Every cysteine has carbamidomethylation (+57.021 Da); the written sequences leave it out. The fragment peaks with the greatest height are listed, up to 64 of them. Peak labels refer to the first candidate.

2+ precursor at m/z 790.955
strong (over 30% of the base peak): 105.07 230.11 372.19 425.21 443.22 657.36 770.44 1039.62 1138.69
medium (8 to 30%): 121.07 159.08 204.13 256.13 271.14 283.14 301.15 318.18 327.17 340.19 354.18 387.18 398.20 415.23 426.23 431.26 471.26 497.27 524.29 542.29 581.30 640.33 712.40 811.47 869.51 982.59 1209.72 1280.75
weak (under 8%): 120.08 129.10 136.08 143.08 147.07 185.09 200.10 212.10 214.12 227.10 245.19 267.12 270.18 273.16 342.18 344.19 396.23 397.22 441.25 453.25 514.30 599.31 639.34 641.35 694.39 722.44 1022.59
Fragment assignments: y(1)-H2O (129.10) | internal-AA (143.08) | b(2) (159.08) | internal-GAA (200.10) | y(2) (204.13) | b(3)-H2O (212.10) | internal-AAA (214.12) | internal-PE (227.10) | b(3) (230.11) | internal-VGL (270.18) | internal-GAAA (271.14) | a(4) (273.16) | b(4)-H2O (283.14) | b(4) (301.15) | y(3) (318.18) | internal-LPE (340.19) | a(5) (344.19) | b(5)-H2O (354.18) | b(5) (372.19) | a(6) (415.23) | b(6)-H2O (425.21) | y(4) (431.26) | b(6) (443.22) | a(7) (514.30) | b(7)-H2O (524.29) | b(7) (542.29) | b(8)-H2O (581.30) | b(8) (599.31) | y(6)-H2O (639.34) | y(6)-NH3 (640.33) | y(6) (657.36) | b(9)-H2O (694.39) | b(9) (712.40) | y(7) (770.44) | b(10) (811.47) | y(8) (869.51) | y(9) (982.59) | y(10)-NH3 (1022.59) | y(10) (1039.62) | y(11) (1138.69) | y(12) (1209.72) | y(13) (1280.75)
Suggested sequence: TGAAAAVGLVLPELNGK
Confidence: almost certain
Other possibilities: none
Modifications: none | Formula: C70H121N19O22 | Calculated mass: 1579.8934 Da | Cleavages seen: 13 of 16 | Protein: Glyceraldehyde-3-phosphate dehydrogenase (gap, A0AAW9CYQ8) | Order taken from the database: T1-G2, P12-E13, G16-K17

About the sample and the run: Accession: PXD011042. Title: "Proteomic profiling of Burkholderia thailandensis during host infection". Species in the dataset: Homo sapiens and Burkholderia thailandensis. The sample: extract: total lysate (input); fraction: gel band 10. The proteins had been digested by trypsin. Run on Q Exactive.